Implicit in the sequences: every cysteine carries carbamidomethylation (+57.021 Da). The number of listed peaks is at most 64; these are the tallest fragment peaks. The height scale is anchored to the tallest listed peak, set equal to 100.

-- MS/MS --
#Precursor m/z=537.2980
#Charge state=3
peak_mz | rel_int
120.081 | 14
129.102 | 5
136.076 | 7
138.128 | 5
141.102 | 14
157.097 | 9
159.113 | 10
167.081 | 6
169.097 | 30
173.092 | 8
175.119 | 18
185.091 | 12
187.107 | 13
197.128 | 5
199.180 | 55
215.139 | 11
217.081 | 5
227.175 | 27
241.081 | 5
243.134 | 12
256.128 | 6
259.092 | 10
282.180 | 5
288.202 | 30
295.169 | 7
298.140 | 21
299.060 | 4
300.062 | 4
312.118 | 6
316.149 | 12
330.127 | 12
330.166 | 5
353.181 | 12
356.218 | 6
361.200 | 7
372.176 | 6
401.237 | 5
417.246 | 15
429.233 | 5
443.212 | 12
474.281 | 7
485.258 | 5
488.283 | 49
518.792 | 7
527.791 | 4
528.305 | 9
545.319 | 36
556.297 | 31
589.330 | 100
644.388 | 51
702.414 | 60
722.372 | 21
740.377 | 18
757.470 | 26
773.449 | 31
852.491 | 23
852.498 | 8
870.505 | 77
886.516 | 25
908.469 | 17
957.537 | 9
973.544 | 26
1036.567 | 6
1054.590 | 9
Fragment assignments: 589.33 -> y5, 870.51 -> y8, 702.41 -> y6, 199.18 -> a2, 488.28 -> y4, 773.45 -> y7, 556.30 -> b5, 169.10 -> int(AP), 288.20 -> y2, 227.18 -> b2, 852.49 -> y8-H2O, 298.14 -> int(EAP), 722.37 -> b7-H2O, 175.12 -> y1, 740.38 -> b7, 908.47 -> b9, 417.25 -> y3, 141.10 -> int(AP-CO), 330.13 -> int(EEA), 243.13 -> int(LE), 443.21 -> int(LEEA), 185.09 -> int(PS), 353.18 -> int(APSP), 215.14 -> int(LT), 259.09 -> int(EE), 1054.59 -> y10, 157.10 -> int(PS-CO), 957.54 -> y9, 528.31 -> a5, 173.09 -> int(TA), 518.79 -> y10-H2O++, 295.17 -> y5++, 256.13 -> int(APS), 312.12 -> int(EEA-H2O), 356.22 -> b3, 167.08 -> int(PS-H2O), 372.18 -> int(LEE), 197.13 -> int(LT-H2O), 241.08 -> int(EE-H2O), 282.18 -> int(PAL), 485.26 -> b4
Sequence: LLEEAPSPALTAELR (confident)
Modifications: none | Calculated mass: 1608.8723 Da | Error: -0.1 ppm | Bond coverage: 13 of 14 | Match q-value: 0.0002 | Observed mass: 1608.872 Da | Order not fixed by the main ion series: none

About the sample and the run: organism=Arabidopsis thaliana. Conditions of this sample: strain: Col-0; material: root; treatment: biotin 150 µM, 1 h; extract: streptavidin pull-down of biotinylated proteins. Digestion of the proteins employed trypsin. Tandem mass spectra were obtained on Q Exactive HF. Multiply charged fragments may be listed at their singly charged m/z, since the data were charge-deconvoluted.